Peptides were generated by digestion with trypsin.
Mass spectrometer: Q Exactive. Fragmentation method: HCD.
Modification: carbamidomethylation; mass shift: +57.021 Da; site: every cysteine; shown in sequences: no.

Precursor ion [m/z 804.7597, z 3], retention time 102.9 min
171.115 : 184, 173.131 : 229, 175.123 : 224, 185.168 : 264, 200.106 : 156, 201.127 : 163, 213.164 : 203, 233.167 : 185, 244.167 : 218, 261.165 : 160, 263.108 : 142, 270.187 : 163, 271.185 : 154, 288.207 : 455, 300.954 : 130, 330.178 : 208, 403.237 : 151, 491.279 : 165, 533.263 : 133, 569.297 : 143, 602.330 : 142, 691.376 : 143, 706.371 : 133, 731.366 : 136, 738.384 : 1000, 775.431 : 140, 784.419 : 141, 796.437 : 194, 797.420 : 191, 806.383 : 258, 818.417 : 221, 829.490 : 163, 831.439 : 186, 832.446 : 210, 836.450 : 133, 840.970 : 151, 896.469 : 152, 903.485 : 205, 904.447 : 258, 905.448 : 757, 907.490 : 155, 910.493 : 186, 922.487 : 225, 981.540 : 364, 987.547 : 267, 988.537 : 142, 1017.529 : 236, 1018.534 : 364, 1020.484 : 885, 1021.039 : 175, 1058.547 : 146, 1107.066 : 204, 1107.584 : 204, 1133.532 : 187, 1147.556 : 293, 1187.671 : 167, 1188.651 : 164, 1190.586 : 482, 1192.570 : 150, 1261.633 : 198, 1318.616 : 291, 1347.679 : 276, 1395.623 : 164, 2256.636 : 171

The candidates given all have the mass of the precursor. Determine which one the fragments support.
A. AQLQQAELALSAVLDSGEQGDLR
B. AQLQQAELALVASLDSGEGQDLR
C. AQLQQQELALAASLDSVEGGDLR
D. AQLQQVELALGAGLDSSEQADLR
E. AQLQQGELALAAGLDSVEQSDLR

D: AQLQQVELALGAGLDSSEQADLR. Matched ions (b and y): 6 for A, 6 for B, 7 for C, 15 for D and 6 for E.

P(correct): 0.98
Peak assignments:
175.123: y1
200.106: b2
288.207: y2
403.237: y3
569.297: b5
602.330: y5
731.366: y6
738.384: y21+++
797.420: b7
818.417: y7
905.448: y8
910.493: b8
922.487: y18++
981.540: b9
1020.484: y9
1107.066: y21++
1133.532: y10
1190.586: y11
1261.633: y12
1318.616: y13